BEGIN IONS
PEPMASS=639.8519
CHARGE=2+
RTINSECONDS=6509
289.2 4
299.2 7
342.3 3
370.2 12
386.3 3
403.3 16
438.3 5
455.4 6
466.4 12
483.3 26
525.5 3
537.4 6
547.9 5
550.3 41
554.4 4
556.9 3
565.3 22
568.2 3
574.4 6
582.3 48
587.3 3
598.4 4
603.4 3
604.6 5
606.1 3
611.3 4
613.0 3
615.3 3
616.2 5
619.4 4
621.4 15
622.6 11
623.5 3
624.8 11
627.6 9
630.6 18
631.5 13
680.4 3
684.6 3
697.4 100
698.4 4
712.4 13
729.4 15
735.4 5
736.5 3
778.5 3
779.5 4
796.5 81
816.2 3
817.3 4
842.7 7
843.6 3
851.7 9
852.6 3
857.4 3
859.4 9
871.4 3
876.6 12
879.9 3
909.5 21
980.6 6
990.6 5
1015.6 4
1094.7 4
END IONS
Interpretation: ALNALVFFNNR (confidence 99%)
Modified residues: none | Monoisotopic mass: 1277.6881 Da | Share of listed intensity explained: 71% | Bonds covered: 8 of 10 | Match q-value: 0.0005 | From protein: Inosose isomerase (iolI, P42419) | Residues: 64-74
Ions assigned:
y2: 289.2
y3: 403.3
y4: 550.3
y5: 697.4
y6: 796.5
y7: 909.5
y8: 980.6
y9: 1094.7
y9²⁺: 547.9
b3: 299.2
b4: 370.2
b5: 483.3
b6: 582.3
b7: 729.4
b8: 876.6
b9: 990.6
y3-NH3: 386.3
y5-NH3: 680.4
y6-H2O: 778.5
y6-NH3: 779.5
b5-NH3: 466.4
b6-NH3: 565.3
b7-NH3: 712.4
b8-NH3: 859.4
a4: 342.3
a6: 554.4
y5 isotope: 698.4

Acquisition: The specimen is from Bacillus subtilis subsp. subtilis str. 168. Sample details: strain: 168 trp+; material: cells; extract: trypsin digest; method: LTQ Orbitrap Elite, CID. Proteins were subjected to digestion with trypsin. Fragmentation was done with CID. Fragment m/z values are accurate only to about 0.5.